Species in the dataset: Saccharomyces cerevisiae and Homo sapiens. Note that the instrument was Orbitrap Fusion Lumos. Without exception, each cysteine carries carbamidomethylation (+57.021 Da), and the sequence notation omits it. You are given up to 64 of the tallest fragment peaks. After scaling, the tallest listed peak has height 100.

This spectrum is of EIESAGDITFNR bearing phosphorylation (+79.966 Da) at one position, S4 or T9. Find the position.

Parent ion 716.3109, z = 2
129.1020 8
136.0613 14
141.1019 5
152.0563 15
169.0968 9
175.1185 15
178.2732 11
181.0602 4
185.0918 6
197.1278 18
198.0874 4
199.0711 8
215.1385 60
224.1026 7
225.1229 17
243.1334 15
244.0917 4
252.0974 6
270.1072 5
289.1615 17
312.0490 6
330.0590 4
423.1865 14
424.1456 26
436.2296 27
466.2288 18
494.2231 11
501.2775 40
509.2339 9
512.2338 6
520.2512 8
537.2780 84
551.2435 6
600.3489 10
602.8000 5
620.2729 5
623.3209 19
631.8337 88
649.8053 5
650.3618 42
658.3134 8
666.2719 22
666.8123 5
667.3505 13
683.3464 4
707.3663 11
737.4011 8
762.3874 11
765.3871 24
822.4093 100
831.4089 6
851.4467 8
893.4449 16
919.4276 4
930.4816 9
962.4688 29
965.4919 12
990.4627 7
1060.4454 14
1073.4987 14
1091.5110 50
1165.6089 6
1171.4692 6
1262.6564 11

The site turns out to be S4: EIES(+79.97)AGDITFNR. S4 accounts for y4 at 537.2780, y5 at 650.3618 and y7 at 822.4093, which T9 cannot do.

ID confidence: firm, 99%
Assigned peaks: y1 at 175.1185 | a2 at 215.1385 | b2-H2O at 225.1229 | b2 at 243.1334 | internal AGD at 244.0917 | y2 at 289.1615 | y3 at 436.2296 | b5-H3PO4 at 512.2338 | y4-NH3 at 520.2512 | y4 at 537.2780 | y11-H3PO4^2 at 602.8000 | y5 at 650.3618 | y6 at 765.3871 | y7 at 822.4093 | y8 at 893.4449 | y9-H3PO4 at 962.4688 | y9 at 1060.4454 | y10-H3PO4 at 1091.5110 | y10-H2O at 1171.4692